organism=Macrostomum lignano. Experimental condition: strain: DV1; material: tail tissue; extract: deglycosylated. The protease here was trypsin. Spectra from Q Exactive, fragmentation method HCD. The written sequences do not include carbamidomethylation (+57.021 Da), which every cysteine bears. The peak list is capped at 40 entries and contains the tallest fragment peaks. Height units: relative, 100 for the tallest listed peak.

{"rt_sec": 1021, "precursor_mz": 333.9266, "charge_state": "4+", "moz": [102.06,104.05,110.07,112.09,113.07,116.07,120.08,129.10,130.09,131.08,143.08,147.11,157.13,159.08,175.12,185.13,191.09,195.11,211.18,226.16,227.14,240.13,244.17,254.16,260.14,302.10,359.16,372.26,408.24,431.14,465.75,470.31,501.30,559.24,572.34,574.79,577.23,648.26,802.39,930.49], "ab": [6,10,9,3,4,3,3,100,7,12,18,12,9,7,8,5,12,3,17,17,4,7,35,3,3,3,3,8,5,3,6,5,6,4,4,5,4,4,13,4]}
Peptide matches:
#1 LASMKDDAEKPK (0.99)
Calculated monoisotopic mass: 1331.6755 Da | Precursor mass error: +1.3 ppm | Bonds covered: 8 of 11 | Order taken from the database: L1-A2, S3-M4
Annotated peaks:
| m/z | ion |
|---|---|
| 102.06 | imm. E |
| 104.05 | imm. M |
| 129.10 | y1-H2O |
| 130.09 | y1-NH3 |
| 147.11 | y1 |
| 157.13 | a2 |
| 185.13 | b2 |
| 226.16 | y2-H2O |
| 227.14 | y2-NH3 |
| 244.17 | y2 |
| 302.10 | internal-DDA |
| 359.16 | internal-KDD |
| 372.26 | y3 |
| 431.14 | internal-DDAE |
| 465.75 | y8²⁺ |
| 501.30 | y4 |
| 572.34 | y5 |
| 574.79 | y10²⁺ |
| 802.39 | y7 |
| 930.49 | y8 |